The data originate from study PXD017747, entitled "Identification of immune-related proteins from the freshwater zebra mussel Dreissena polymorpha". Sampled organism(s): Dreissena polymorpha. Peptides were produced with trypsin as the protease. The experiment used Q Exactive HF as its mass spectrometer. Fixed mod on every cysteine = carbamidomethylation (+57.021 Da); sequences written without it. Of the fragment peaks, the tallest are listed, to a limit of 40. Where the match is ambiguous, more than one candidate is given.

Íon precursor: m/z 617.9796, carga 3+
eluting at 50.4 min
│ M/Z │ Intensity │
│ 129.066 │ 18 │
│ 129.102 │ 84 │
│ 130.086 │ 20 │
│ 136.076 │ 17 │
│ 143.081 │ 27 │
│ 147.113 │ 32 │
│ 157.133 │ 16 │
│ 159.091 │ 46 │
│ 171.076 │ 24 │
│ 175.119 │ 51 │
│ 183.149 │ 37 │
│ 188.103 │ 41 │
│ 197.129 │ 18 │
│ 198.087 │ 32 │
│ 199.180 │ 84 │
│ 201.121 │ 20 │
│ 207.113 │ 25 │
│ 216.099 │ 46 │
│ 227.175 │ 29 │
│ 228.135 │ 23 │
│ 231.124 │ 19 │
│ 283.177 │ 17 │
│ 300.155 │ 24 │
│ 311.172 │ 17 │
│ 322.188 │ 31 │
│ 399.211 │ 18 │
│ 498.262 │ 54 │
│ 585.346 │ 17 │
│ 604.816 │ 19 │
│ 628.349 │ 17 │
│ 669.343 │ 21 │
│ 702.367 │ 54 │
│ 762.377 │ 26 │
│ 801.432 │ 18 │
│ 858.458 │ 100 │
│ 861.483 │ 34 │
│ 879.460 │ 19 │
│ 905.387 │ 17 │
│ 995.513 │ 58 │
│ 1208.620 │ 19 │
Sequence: NTLWEGGVHGVGFVHSR (prob. 99%)
Mods: none
Mass error: -0.3 ppm
Backbone bonds with an ion: 10 of 16
Taxon: Dreissena polymorpha
Neutral mass: 1850.917 Da
Stretches of unproven order: N1-T2, G6-V8, G12-V14, H15-S16
Ions assigned:
159.09	imm W
175.12	y(1)
188.10	a(2)
198.09	b(2)-H2O
216.10	b(2)
311.17	b(3)-H2O
399.21	y(3)
498.26	y(9)++
604.82	y(12)++
669.34	y(13)++
702.37	y(6)
762.38	y(14)++
801.43	y(7)
858.46	y(8)
995.51	y(9)
1208.62	y(12)